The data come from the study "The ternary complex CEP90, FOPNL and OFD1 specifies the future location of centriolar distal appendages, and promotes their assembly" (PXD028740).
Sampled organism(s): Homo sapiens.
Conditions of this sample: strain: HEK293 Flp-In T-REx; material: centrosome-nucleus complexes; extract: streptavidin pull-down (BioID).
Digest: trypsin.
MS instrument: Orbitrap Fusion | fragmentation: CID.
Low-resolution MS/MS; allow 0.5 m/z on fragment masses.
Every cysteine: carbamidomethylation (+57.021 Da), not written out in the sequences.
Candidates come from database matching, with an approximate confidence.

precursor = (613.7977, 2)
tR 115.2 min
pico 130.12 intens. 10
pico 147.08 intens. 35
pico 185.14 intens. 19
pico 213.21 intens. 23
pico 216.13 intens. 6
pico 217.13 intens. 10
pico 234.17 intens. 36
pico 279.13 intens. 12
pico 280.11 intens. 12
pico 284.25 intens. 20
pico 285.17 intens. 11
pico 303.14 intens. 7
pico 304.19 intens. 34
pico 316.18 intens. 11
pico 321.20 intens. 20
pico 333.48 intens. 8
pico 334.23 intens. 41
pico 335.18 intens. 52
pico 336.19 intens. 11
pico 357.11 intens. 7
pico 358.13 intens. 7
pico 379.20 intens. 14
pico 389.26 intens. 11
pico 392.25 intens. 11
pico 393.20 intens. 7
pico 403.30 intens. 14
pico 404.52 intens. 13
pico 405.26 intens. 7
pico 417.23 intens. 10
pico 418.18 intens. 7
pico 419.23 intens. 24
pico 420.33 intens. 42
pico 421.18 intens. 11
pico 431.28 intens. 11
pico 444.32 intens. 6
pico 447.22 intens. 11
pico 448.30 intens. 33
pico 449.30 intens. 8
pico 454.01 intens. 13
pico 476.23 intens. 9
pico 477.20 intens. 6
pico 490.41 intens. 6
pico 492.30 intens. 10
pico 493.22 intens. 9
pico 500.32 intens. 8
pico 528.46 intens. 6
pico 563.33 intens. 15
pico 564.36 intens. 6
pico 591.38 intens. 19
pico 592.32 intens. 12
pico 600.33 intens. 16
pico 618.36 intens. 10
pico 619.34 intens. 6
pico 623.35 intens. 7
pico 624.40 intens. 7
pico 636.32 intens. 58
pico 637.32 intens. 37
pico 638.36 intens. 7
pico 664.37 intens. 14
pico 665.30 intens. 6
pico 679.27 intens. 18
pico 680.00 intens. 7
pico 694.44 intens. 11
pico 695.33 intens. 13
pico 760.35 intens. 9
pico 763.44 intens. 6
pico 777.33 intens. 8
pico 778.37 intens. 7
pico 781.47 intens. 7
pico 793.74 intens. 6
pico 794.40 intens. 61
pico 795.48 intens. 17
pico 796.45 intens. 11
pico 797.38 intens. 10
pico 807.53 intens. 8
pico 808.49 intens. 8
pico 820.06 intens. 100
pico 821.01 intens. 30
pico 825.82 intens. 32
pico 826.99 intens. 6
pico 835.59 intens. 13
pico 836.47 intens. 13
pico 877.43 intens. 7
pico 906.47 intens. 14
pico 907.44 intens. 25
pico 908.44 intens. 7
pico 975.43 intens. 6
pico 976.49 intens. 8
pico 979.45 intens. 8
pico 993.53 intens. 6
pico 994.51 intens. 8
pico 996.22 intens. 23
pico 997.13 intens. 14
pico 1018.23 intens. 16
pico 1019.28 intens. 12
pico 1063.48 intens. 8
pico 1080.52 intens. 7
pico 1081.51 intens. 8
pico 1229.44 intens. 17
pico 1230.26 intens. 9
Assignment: LVAFCPFASSQ (confident, 99%)
Calculated mass: 1225.5801 Da
Mass error: +0.6 ppm
Matched intensity: 27%
Cleavages seen: 8 of 10
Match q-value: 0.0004
Taxon: Homo sapiens
Precursor neutral mass: 1225.581 Da
Peptide ends: one end was not made by the enzyme
Order not fixed by the main ion series: L1-V2, P6-F7
Peaks accounted for: y(1) = 147.08 | y(2) = 234.17 | y(3) = 321.20 | y(4) = 392.25 | y(6) = 636.32 | b(2) = 213.21 | b(3) = 284.25 | b(4) = 431.28 | b(5) = 591.38 | b(7) = 835.59 | b(8) = 906.47 | b(9) = 993.53 | b(10) = 1080.52 | y(1)-NH3 = 130.12 | y(2)-H2O = 216.13 | y(2)-NH3 = 217.13 | y(3)-H2O = 303.14 | y(3)-NH3 = 304.19 | y(6)-H2O = 618.36 | b(9)-H2O = 975.43 | a(2) = 185.14 | a(4) = 403.30 | a(5) = 563.33 | a(7) = 807.53